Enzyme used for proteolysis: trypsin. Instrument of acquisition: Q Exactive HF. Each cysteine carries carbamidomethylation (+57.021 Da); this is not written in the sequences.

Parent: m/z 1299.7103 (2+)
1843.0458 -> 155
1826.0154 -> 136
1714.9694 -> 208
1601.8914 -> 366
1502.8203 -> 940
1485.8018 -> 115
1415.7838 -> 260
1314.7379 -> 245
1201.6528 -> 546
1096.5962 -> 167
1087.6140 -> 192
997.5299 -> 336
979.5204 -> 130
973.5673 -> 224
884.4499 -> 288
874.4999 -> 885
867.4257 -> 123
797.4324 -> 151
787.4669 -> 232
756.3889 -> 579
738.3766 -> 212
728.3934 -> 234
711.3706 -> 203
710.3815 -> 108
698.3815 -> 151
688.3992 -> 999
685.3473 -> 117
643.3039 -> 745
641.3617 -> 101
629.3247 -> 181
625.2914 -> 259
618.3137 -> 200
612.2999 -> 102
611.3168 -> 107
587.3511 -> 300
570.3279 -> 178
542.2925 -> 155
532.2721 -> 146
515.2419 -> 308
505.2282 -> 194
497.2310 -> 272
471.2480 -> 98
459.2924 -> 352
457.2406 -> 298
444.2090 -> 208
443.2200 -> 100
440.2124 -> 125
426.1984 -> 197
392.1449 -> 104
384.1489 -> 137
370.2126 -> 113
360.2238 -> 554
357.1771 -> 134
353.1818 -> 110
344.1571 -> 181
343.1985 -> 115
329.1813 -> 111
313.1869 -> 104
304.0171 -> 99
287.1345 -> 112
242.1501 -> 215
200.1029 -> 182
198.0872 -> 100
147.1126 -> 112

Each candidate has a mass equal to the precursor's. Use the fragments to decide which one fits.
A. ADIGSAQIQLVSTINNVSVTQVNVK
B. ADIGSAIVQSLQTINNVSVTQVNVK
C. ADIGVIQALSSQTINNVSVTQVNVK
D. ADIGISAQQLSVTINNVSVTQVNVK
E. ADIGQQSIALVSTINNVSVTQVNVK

A fits best.

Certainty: almost certain
Interpreted peaks: 147.1126 (y(1)) | 360.2238 (y(3)) | 459.2924 (y(4)) | 587.3511 (y(5)) | 688.3992 (y(6)) | 787.4669 (y(7)) | 874.4999 (y(8)) | 973.5673 (y(9)) | 1087.6140 (y(10)) | 1201.6528 (y(11)) | 1314.7379 (y(12)) | 1415.7838 (y(13)) | 1502.8203 (y(14)) | 1601.8914 (y(15)) | 1714.9694 (y(16)) | 357.1771 (b(4)) | 444.2090 (b(5)) | 515.2419 (b(6)) | 643.3039 (b(7)) | 756.3889 (b(8)) | 884.4499 (b(9)) | 997.5299 (b(10)) | 1096.5962 (b(11)) | 343.1985 (y(3)-NH3) | 570.3279 (y(5)-NH3) | 1485.8018 (y(14)-NH3) | 1826.0154 (y(17)-NH3) | 426.1984 (b(5)-H2O) | 497.2310 (b(6)-H2O) | 625.2914 (b(7)-H2O) | 738.3766 (b(8)-H2O) | 867.4257 (b(9)-NH3) | 979.5204 (b(10)-H2O) | 329.1813 (a(4)) | 728.3934 (a(8)) | 200.1029 (int. AQ) | 242.1501 (int. QI) | 287.1345 (int. SAQ) | 313.1869 (int. AQI) | 344.1571 (int. GSAQ)